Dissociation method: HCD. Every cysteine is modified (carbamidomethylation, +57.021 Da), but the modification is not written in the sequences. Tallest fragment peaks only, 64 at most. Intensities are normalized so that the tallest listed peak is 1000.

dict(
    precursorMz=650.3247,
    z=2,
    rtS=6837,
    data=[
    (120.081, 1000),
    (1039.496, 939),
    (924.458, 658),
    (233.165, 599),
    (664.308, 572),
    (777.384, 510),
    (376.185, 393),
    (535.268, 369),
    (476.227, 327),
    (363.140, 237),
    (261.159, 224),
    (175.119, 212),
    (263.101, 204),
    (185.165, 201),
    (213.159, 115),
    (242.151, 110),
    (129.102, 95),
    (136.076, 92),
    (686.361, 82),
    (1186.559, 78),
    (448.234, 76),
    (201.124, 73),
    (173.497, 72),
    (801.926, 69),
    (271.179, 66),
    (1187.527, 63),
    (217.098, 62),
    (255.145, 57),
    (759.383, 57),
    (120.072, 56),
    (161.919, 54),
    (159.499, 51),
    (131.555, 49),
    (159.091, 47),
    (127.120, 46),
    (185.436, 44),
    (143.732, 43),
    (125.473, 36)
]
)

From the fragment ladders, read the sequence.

The neutral mass calculated from the precursor m/z 650.3247 and charge 2+ is 1298.635 Da.

y series, C-terminal end first, starting from the mass of water plus a proton (19.018):
y1 175.119: +156.101 = R
y3 448.234: +273.115 = a gap (could be C(+57.02) + L/I, or S + W, in either order)
y4 535.268: +87.034 = S
y5 664.308: +129.040 = E
y6 777.384: +113.076 = L/I
y7 924.458: +147.074 = F
y8 1039.496: +115.038 = D
y9 1186.559: +147.063 = F
Mass difference, last y ion to MH+: 113.08 = L/I

b ladder, read from the N-terminal end, beginning with a proton (1.007):
b2 261.159: +260.152 = a gap (could be F + L/I, in either order)
b3 376.185: +115.026 = D

What the steps support is LFDFLES{273.115}R; they leave the rest open. Read L as L or I.

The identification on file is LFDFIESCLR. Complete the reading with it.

C(cam)L weighs 273.115, for the gap of 273.115.
Calculated mass 1298.633 Da; observed 1298.635 Da.

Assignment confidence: very strong, 99%
What each peak is: 120.081 [F immonium], 175.119 [y1], 233.165 [a2], 261.159 [b2], 263.101 [int FD], 271.179 [y2-NH3], 376.185 [b3], 448.234 [y3], 535.268 [y4], 664.308 [y5], 759.383 [y6-H2O], 777.384 [y6], 924.458 [y7], 1039.496 [y8], 1186.559 [y9]